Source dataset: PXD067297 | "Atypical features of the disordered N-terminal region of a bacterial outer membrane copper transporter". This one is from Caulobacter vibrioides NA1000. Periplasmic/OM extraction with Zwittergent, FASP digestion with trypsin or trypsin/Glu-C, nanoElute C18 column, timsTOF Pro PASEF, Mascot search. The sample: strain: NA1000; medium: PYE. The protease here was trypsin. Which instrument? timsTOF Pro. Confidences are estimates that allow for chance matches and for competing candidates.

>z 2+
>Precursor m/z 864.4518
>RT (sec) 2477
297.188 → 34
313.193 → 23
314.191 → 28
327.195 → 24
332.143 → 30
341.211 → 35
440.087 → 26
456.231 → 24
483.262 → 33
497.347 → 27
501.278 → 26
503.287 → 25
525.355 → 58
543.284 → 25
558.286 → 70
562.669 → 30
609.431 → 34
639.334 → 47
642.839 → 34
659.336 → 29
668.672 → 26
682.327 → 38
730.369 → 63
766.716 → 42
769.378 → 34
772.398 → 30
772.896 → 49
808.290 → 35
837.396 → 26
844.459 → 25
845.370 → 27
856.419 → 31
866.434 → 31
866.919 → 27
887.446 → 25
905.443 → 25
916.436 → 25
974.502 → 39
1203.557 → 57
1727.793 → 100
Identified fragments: y6 (558.286), y7 +T (659.336), y8 +A (730.369), y10 +ML (974.502), y12 +ND (1203.557), y15(2+) +QVL (772.398), b3 +IAQ (313.193), y15(2+)+i (772.896)
Assignment: IAQVLNDMLATPGAEGK
Match probability: 90%
Runners-up: none
Modifications: none; Monoisotopic mass: 1726.8924 Da; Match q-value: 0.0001; Organism: Caulobacter vibrioides; Specificity: one end was not made by the enzyme; Residues whose order the peaks leave open: I1-A2, V4-L5, N6-D7, M8-L9, P12-K17